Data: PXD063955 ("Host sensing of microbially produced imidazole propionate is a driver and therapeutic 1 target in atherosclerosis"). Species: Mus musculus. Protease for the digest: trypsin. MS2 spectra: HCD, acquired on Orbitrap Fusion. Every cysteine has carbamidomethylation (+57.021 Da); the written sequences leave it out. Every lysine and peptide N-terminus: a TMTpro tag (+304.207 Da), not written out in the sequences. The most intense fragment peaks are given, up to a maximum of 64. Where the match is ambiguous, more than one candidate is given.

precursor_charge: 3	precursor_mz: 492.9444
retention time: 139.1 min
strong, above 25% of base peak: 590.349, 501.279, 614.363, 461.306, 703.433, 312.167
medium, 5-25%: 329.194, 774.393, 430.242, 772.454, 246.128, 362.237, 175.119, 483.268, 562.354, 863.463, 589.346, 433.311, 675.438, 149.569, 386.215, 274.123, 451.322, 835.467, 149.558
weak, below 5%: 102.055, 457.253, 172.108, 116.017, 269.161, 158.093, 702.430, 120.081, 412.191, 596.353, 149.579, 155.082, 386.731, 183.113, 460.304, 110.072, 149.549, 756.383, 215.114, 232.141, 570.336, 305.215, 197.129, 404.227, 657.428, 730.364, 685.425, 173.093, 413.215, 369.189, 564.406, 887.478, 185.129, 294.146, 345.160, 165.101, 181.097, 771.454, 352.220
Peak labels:
  102.055 imm. E
  155.082 internal-PG
  158.093 y1-NH3
  165.101 y3++
  173.093 internal-AT
  175.119 y1
  185.129 internal-IA
  215.114 y2-NH3
  232.141 y2
  246.128 internal-IC-CO
  274.123 internal-IC
  305.215 whole tag
  312.167 y3-NH3
  329.194 y3
  345.160 internal-CIA
  362.237 b1
  413.215 y4-NH3
  430.242 y4
  433.311 a2
  461.306 b2
  483.268 y5-H2O
  501.279 y5
  562.354 a3
  590.349 b3
  596.353 y6-H2O
  614.363 y6
  675.438 a4
  685.425 b4-H2O
  703.433 b4
  756.383 y7-H2O
  774.393 y7
  835.467 a5
  863.463 b5
  887.478 y8
Sequences that fit:
1) GVEICIATPGR, 0.99
Mods: only the fixed ones | Precursor mass error: +1.5 ppm | Intensity explained: 80% | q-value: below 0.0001